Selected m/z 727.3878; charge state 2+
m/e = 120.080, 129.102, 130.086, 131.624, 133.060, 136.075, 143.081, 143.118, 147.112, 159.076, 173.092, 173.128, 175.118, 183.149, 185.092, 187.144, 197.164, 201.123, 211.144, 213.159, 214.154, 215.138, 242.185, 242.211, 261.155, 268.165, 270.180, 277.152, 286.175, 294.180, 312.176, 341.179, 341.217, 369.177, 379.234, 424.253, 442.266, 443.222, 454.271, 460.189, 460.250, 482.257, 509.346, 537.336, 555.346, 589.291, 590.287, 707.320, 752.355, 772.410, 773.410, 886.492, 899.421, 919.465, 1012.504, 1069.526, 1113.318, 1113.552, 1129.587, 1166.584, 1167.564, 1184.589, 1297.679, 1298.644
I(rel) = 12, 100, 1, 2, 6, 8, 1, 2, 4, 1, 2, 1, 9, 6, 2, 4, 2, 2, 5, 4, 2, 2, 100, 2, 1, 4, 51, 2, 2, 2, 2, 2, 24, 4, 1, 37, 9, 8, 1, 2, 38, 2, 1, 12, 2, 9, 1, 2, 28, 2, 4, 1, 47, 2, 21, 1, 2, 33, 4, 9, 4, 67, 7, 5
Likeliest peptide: (+57.02)-VLATLFYEPSTR
ID confidence: medium
Close rivals: none in contention
Observed mass: 1452.761 Da
Peak labels: imm. F = 120.08, a1 = 129.10, imm. Y = 136.08, int AT = 173.09, y1 = 175.12, int PS = 185.09, int TL-CO = 187.14, int TL = 215.14, a2 = 242.19, int LAT-H2O = 268.17, b2 = 270.18, int LAT = 286.18, b3 = 341.22, b4-H2O = 424.25, b4 = 442.27, y4-NH3 = 443.22, y4 = 460.25, b5-H2O = 537.34, b5 = 555.35, y5 = 589.29, y6 = 752.36, y7 = 899.42, y8 = 1012.50, y9 = 1113.55, y10-H2O = 1166.58, y10-NH3 = 1167.56, y10 = 1184.59, y11 = 1297.68

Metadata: The study covers Dictyostelium discoideum and Salmonella enterica subsp. enterica serovar Typhimurium str. 14028S. Recorded for this sample: fraction: gel slice 2. The proteins were cleaved with trypsin. Recorded with HCD fragmentation (instrument: Q Exactive).